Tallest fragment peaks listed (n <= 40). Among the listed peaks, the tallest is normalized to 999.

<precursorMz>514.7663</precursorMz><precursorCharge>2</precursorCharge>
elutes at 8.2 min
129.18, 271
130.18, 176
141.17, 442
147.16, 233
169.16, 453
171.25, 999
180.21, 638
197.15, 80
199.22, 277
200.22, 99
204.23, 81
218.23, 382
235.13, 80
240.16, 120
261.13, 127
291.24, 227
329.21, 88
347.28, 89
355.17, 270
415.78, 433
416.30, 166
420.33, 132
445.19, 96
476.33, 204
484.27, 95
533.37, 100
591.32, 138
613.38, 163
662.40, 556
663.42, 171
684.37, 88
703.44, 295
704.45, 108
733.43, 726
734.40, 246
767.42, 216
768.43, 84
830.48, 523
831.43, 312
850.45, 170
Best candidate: VVPAADEEAK, almost certain, 99%
Mods: none
Molecular formula: C44H73N11O17
Share of listed intensity explained: 57%
Protein match: U1 small nuclear ribonucleoprotein A (Snf, A0A7M6UD80)
Organism: Apis mellifera
Assigned peaks: 129.18 [y1-H2O], 147.16 [y1], 171.25 [a2], 199.22 [b2], 218.23 [y2], 329.21 [y3-H2O], 347.28 [y3], 415.78 [y8²⁺], 420.33 [b5-H2O], 476.33 [y4], 591.32 [y5], 662.40 [y6], 663.42 [y6 M+1], 733.43 [y7], 734.40 [y7 M+1], 830.48 [y8], 831.43 [y8 M+1]

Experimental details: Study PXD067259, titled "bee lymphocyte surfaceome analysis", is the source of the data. The sample was obtained from Apis mellifera. Peptides were generated by digestion with trypsin. Run on Orbitrap Exploris 240, fragmented with HCD. Fragment tolerance: 0.5 m/z.